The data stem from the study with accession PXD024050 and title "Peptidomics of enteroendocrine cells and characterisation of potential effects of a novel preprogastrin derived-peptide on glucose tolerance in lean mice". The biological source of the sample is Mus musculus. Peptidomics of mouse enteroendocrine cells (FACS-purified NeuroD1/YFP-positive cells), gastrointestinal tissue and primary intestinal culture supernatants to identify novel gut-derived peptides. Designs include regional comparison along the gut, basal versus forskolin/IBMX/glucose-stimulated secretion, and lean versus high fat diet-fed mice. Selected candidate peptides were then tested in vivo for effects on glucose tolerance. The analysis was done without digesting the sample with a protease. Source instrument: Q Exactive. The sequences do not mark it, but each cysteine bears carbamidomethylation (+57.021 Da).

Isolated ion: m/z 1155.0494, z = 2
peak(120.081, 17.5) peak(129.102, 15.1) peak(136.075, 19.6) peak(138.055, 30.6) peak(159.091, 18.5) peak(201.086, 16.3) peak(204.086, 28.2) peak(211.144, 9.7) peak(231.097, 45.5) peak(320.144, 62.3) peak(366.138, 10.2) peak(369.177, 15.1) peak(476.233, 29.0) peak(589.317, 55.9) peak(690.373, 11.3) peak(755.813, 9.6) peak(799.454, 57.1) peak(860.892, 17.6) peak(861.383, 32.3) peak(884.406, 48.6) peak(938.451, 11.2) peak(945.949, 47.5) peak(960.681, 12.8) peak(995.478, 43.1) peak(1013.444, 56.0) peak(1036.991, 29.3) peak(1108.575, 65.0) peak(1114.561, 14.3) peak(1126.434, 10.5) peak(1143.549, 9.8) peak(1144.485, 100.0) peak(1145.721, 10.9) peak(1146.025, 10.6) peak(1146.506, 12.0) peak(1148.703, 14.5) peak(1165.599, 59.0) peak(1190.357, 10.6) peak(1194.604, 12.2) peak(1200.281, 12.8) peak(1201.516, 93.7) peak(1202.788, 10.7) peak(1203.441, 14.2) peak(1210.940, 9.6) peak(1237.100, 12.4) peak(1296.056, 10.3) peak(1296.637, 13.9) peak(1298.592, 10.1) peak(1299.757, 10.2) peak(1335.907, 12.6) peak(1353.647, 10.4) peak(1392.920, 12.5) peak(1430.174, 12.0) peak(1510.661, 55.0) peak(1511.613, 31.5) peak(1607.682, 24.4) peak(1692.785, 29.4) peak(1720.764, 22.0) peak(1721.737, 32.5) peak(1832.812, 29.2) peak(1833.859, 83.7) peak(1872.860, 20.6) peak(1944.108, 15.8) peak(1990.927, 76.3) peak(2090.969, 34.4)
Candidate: SSWWTHVEMGPPDPILGVTEA 99%
Modifications: none; Calculated monoisotopic mass: 2308.0834 Da; Precursor error: +0.4 ppm; Backbone bonds with an ion: 11 of 20
Identified fragments: {"y3": 320.14, "y5": 476.23, "y6": 589.32, "y8": 799.45, "y11": 1108.58, "y12": 1165.60, "y13": 1296.64, "b7": 884.41, "b8": 1013.44, "b9": 1144.49, "b10": 1201.52, "b13": 1510.66, "b13++": 755.81, "b14": 1607.68, "b15": 1720.76, "b15++": 860.89, "b16": 1833.86, "b17++": 945.95, "b18++": 995.48, "b19": 2090.97, "y2-H2O": 201.09, "b17-H2O": 1872.86, "b19-H2O++": 1036.99, "a15": 1692.79, "parent-H2O++": 1146.03, "PI internal": 211.14, "TE internal": 231.10, "imm. W": 159.09}